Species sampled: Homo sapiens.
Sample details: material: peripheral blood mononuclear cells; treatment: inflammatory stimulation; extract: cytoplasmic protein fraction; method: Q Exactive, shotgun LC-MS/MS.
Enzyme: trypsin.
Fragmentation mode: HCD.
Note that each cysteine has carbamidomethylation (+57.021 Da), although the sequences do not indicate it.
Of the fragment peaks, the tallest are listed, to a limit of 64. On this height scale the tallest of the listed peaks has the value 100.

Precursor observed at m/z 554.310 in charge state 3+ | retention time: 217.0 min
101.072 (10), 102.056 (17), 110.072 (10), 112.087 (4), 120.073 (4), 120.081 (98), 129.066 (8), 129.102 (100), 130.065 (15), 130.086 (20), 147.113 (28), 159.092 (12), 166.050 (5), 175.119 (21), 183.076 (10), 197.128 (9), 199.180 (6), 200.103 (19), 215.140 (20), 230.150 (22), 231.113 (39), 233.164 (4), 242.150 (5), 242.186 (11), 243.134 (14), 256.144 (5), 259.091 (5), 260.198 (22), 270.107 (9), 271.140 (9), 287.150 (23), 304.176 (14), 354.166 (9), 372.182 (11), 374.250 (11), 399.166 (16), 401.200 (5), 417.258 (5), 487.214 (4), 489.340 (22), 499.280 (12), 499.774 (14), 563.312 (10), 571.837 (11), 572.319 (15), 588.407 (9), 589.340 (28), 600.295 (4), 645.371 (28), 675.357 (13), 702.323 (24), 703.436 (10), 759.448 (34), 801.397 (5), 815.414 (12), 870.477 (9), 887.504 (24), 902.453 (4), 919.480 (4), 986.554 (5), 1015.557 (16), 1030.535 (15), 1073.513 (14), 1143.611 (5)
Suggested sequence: [Gln->pyro-Glu]-QFLFRPWDVTKLK [99%]
Calculated monoisotopic mass: 1659.9137 Da | Matched intensity: 47% | Bond coverage: 8 of 12 | Protein match: Ubiquitin-like modifier-activating enzyme 1 (UBA1, P22314) | Species: Homo sapiens | Measured neutral mass: 1659.908 Da | Residues the ladder does not order: Q1-L3, P6-W7, T10-K11
Peak identities: {"147.113": "y1", "260.198": "y2", "489.340": "y4", "588.407": "y5", "703.436": "y6", "986.554": "y8", "571.837": "y9^2+", "645.371": "y10^2+", "675.357": "b5", "1073.513": "b8", "129.102": "y1-H2O", "130.086": "y1-NH3", "242.186": "y2-H2O", "231.113": "a2", "399.166": "int(PWD)", "417.258": "int(LFR)", "101.072": "immonium Q", "112.087": "immonium R-NH3", "120.081": "immonium F", "159.092": "immonium W"}